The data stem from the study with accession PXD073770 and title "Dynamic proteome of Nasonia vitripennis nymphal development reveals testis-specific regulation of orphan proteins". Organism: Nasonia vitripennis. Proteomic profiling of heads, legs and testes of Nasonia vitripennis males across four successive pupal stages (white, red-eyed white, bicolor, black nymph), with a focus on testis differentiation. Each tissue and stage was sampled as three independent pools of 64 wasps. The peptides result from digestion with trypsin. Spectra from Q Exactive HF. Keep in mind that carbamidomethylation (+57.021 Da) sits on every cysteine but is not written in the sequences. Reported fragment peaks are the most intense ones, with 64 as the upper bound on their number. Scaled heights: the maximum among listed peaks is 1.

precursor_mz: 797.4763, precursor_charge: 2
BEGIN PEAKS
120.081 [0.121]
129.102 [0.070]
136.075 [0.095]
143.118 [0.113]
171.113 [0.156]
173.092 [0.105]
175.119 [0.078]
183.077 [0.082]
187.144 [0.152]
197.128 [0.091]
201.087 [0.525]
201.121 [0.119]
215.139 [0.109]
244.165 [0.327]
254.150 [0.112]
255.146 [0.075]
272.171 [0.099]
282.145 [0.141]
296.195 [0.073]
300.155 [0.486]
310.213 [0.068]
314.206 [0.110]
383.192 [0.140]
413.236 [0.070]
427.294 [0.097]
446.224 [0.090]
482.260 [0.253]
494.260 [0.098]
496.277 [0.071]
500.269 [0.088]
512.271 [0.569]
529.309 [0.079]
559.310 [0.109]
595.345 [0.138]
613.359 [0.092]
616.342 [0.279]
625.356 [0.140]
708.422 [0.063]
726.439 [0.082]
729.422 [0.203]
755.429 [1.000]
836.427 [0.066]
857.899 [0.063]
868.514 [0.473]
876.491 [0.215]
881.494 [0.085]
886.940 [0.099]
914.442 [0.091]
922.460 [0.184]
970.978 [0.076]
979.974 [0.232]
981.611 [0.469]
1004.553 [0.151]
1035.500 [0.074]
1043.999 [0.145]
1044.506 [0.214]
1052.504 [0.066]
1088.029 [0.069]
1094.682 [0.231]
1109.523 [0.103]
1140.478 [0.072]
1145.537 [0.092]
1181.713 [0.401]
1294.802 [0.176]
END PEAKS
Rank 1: EAVLSLLIPVLSDPK (near certain, 99%)
Modifications: none | Molecular formula: C74H128N16O22 | Matched intensity: 58% | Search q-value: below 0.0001 | Protein match: 26S proteasome non-ATPase regulatory subunit 2 (100121377, A0A7M7GEY0) | Taxon: Nasonia vitripennis | Stretches of unproven order: E1-A2, P9-V10, S12-D13, P14-K15
Fragment ions:
y7	755.429
PVLSD internal	512.271
b2	201.087
b3	300.155
y8	868.514
y11	1181.713
y2	244.165
b5-H2O	482.260
y10	1094.682
y12	1294.802
AV internal	171.113
b3-H2O	282.145
b6-H2O	595.345
AV-CO internal	143.118
LSL internal	314.206
y5	559.310
a2	173.092
LSLL internal	427.294
b6	613.359
PV internal	197.128
y4	446.224
b5	500.269
b7	726.439
b2-H2O	183.077
LSL-H2O internal	296.195
b4	413.236
y1-H2O	129.102
IPV internal	310.213
b7-H2O	708.422